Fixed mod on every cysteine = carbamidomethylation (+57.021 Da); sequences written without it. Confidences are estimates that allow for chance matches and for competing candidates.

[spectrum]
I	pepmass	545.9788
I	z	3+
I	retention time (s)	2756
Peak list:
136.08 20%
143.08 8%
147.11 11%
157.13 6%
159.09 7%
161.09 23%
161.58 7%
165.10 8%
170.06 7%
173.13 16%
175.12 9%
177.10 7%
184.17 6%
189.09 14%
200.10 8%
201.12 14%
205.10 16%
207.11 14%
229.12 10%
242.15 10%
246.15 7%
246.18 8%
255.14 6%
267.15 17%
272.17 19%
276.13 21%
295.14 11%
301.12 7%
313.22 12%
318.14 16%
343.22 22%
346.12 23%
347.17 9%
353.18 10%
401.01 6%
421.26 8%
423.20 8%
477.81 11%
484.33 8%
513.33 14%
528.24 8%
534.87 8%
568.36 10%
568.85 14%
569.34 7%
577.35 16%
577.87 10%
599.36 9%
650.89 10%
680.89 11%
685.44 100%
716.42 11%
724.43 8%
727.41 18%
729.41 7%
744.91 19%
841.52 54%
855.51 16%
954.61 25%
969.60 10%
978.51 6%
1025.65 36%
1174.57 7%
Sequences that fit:
1. TSFFQALGVPTKIAR, 0.99
Mods: none; Molecular formula: C76H122N20O20; Calculated monoisotopic mass: 1634.9144 Da; Mass error: +0.1 ppm; Matched intensity: 54%; Cleavages seen: 9 of 14; Observed mass: 1634.915 Da; Stretches of unproven order: T1-S2, G8-V9, P10-I13
Fragment assignments:
a2+ 161.09
y1+ 175.12
b2+ 189.09
int QA 200.10
int ALG 242.15
y2+ 246.15
int FF-CO 267.15
int FQ 276.13
int FF 295.14
int KIA 313.22
b3-H2O+ 318.14
y6++ 343.22
int FQA 347.17
y8++ 421.26
int FFQ 423.20
y9++ 477.81
y10++ 513.33
y11-H2O++ 568.36
y11++ 577.35
y12++ 650.89
y6+ 685.44
y13++ 724.43
y8+ 841.52
y9+ 954.61
y10+ 1025.65

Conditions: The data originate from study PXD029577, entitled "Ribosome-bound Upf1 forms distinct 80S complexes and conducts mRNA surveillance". Source organism: Saccharomyces cerevisiae. Recorded for this sample: method: Orbitrap Fusion Lumos, C-terminal FLAG tag dataset. Protease: trypsin.